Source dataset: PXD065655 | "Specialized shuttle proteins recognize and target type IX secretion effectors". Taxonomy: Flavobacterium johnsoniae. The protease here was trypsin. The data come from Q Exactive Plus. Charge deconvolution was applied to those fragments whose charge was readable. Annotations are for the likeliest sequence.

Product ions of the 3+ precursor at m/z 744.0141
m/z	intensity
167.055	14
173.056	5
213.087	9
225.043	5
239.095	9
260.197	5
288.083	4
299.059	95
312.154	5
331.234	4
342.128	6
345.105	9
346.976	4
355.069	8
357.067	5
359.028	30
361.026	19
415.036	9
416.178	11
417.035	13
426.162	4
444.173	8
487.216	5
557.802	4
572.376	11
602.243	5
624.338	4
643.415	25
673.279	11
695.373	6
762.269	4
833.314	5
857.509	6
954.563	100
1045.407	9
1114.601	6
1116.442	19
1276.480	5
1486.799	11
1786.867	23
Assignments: 260.197 is y2 +LK, 331.234 is y3 +A, 572.376 is y6 +GLA, 643.415 is y7 +A, 857.509 is y9 +DV, 954.563 is y10 +P, 1114.601 is y11 +C[+57.0215], 557.802 is y11^2+, 1786.867 is y17, 173.056 is b2 +DG, 288.083 is b3 +D, 345.105 is b4 +G, 444.173 is b5 +V, 1045.407 is b10, 1116.442 is b11 +A, 1276.480 is b12 +C[+57.0215], 426.162 is b5-H2O, 416.178 is a5, 213.087 is int PD, 312.154 is int PDV, 487.216 is int ADKD[+57.0215]
Top hit: DGDGVADKD[+57.0215]DAC[+57.0215]PDVAGLAALK
Match confidence: very low, 20%
Next best: DGDGVAD[+57.0215]KDDAC[+57.0215]PDVAGLAALK, very low, 20%; DGDGVADKDD[+57.0215]AC[+57.0215]PDVAGLAALK, very low, 20%; DGDGVADK[+57.0215]DDAC[+57.0215]PDVAGLAALK, very low, 5%
Precursor neutral mass: 2229.020 Da